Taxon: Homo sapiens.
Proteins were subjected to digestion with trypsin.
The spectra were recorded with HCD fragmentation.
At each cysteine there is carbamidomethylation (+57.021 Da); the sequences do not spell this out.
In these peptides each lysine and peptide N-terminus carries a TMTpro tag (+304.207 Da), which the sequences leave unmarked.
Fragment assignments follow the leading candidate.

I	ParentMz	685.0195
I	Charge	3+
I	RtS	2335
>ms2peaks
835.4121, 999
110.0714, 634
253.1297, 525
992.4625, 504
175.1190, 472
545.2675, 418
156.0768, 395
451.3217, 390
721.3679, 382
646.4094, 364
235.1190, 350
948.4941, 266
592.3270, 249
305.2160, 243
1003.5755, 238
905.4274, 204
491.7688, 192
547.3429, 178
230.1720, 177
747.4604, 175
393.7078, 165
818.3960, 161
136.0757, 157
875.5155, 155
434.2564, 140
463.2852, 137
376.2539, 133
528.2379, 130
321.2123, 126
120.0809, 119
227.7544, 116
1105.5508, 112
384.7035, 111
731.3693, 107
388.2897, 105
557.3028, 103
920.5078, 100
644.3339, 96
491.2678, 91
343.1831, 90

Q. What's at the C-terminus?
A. R, arginine.

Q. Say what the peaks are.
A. 175.1190 (y1 +R) | 545.2675 (y5) | 644.3339 (y6 +V) | 731.3693 (y7 +S) | 818.3960 (y8 +S) | 905.4274 (y9 +S) | 992.4625 (y10 +S) | 1105.5508 (y11 +L) | 376.2539 (b1 +A) | 463.2852 (b2 +S) | 592.3270 (b3 +E) | 721.3679 (b4 +E) | 835.4121 (b5 +N) | 948.4941 (b6 +L) | 528.2379 (y5-17) | 305.2160 (whole tag)

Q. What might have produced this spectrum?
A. ASEENLLSSSSVPSADR
Conf.: very high, 99%

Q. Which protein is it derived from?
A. Eukaryotic translation initiation factor 4E transporter (EIF4ENIF1, Q9NRA8), residues 733 to 749.

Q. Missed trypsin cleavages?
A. Zero missed sites.

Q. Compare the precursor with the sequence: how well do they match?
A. The computed m/z is 685.0171; the error is therefore +3.4 ppm.